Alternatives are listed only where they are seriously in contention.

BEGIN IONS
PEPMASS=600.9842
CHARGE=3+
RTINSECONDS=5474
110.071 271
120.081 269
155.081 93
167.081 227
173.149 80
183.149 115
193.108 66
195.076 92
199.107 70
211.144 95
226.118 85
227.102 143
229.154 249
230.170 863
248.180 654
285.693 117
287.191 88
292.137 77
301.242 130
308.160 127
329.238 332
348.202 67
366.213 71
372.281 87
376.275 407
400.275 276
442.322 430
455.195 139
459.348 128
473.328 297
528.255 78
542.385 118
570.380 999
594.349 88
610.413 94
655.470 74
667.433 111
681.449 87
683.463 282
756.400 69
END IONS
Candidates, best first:
* (tmt)-VIQLM(ox)PS(ph)PIMHPL - likely
* (tmt)-VIQLMPS(ph)PIM(ox)HPL - long shot
These differ only in where the modification sits.
Peak labels (best match):
| m/z | ion |
|---|---|
| 570.38 | b3 |
| 230.17 | intact tag |
| 442.32 | b2 |
| 329.24 | b1 |
| 683.46 | b4 |
| 110.07 | Imm-H |
| 229.15 | y2 |
| 301.24 | a1 |
| 542.39 | a3 |
| 211.14 | y2-H2O |
| 655.47 | a4 |
| 366.21 | y3 |
| 348.20 | y3-H2O |

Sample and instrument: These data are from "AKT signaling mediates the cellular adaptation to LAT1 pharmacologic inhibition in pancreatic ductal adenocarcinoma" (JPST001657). Sample from Homo sapiens. The protease used was trypsin. These spectra were measured on Q Exactive.